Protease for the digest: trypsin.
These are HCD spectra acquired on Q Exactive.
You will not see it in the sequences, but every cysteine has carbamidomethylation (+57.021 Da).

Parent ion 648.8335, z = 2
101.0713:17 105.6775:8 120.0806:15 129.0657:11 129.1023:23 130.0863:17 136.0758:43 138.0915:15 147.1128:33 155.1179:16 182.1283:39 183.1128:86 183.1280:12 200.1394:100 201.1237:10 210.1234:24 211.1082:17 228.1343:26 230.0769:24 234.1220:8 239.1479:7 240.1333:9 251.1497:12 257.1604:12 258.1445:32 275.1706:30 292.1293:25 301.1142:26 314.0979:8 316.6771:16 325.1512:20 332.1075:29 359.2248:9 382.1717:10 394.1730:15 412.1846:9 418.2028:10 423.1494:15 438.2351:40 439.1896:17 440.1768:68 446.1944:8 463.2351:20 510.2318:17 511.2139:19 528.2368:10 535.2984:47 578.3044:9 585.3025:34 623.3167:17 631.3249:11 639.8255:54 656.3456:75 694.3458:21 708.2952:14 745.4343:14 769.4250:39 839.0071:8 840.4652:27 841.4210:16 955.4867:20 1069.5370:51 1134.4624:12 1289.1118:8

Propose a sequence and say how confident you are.
QVNDAIAFYQK
P(correct): 0.99
Other contenders: none

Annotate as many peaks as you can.
a2: 200.1394
y5: 656.3456
b4-NH3: 440.1768
p-H2O++: 639.8255
y9: 1069.5370
imm(Y): 136.0758
y3: 438.2351
y6: 769.4250
y4: 585.3025
y1: 147.1128
y2-NH3: 258.1445
y2: 275.1706
y7: 840.4652
internal-NDA: 301.1142
b2: 228.1343
internal-YQ: 292.1293
internal-ND: 230.0769
b2-H2O: 210.1234
y1-H2O: 129.1023
b7-H2O: 694.3458
y8: 955.4867
b3-NH3: 325.1512
b5-NH3: 511.2139
a1: 101.0713
b6-H2O: 623.3167
b4-H2O: 439.1896
b2-NH3: 211.1082
y1-NH3: 130.0863
b5-H2O: 510.2318
b8-H2O: 841.4210
imm(F): 120.0806
y2-H2O: 257.1604
b5: 528.2368

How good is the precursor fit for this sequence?
Theoretical m/z 648.8328; mass error +1.1 ppm.

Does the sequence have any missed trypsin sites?
None present.

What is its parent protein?
VOC domain-containing protein (LOC112290555, A9T8B7), residues 19 to 29.